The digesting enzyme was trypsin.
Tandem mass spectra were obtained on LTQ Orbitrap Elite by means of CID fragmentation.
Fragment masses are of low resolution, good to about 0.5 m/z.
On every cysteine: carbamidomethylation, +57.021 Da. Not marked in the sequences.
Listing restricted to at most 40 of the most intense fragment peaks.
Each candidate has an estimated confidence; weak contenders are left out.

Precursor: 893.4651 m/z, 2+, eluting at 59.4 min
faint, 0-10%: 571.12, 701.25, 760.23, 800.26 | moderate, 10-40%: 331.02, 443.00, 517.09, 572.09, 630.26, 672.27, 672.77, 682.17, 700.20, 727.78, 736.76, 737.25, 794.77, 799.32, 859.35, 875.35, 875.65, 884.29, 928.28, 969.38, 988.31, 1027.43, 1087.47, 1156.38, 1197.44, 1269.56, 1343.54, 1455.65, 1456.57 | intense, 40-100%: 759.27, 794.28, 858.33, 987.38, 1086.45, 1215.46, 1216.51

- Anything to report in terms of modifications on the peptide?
  Negative.

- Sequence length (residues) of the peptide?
  The peptide is 16 residues long.

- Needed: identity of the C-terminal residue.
  Arginine [R].

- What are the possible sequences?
  VVDEKEVEVEIADGVR 99%

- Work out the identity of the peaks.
  331.02,y3+
517.09,y5+
630.26,y6+
759.27,y7+
858.33,y8+
987.38,y9+
1086.45,y10+
1215.46,y11+
1343.54,y12+
672.77,y12++
736.76,y13++
794.28,y14++
443.00,b4+
571.12,b5+
700.20,b6+
799.32,b7+
928.28,b8+
1027.43,b9+
1156.38,b10+
1269.56,b11+
1455.65,b13+
969.38,y9-H2O+
1197.44,y11-H2O+
727.78,y13-H2O++
682.17,b6-H2O+
884.29,prec-H2O++
701.25,b6+ M+1
760.23,y7+ M+1
800.26,b7+ M+1
859.35,y8+ M+1
988.31,y9+ M+1
1087.47,y10+ M+1
1216.51,y11+ M+1
1456.57,b13+ M+1

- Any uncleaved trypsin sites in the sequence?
  Missed after K5; count 1.

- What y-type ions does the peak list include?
  y3, y5, y6, y7, y8, y9, y10, y11, y12, y13 and y14.

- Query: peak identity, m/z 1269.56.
  The ion b11+ accounts for m/z 1269.56: the first 11 residues (VVDEKEVEVEI), charge 1+.

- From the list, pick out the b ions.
  b4, b5, b6, b7, b8, b9, b10, b11 and b13.